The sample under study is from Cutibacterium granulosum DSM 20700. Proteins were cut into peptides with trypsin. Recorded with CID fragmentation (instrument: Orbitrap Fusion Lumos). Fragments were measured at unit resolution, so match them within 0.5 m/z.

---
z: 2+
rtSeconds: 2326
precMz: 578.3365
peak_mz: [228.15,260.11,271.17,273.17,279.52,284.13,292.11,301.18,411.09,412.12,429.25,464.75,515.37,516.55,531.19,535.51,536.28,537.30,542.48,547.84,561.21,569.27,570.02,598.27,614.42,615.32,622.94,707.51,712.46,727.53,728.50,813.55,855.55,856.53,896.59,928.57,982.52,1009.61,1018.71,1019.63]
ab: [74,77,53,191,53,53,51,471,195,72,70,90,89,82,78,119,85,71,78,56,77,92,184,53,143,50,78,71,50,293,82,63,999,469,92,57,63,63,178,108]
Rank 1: HYQIVNILR, probability 99%
PTMs: none | Bond coverage: 5 of 8 | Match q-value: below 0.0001 | Organism: Cutibacterium granulosum | Precursor neutral mass: 1154.658 Da | Residues whose order the peaks leave open: N6-R9
What each peak is:
855.55: y7
301.18: b2
856.53: y7 iso1
727.53: y6
411.09: b3-H2O
273.17: a2
1018.71: y8
614.42: y5
1019.63: y8 iso1
569.27: precursor-H2O(2+)
515.37: y4
728.50: y6 iso1
429.25: b3
271.17: y2-NH3
284.13: b2-NH3
615.32: y5 iso1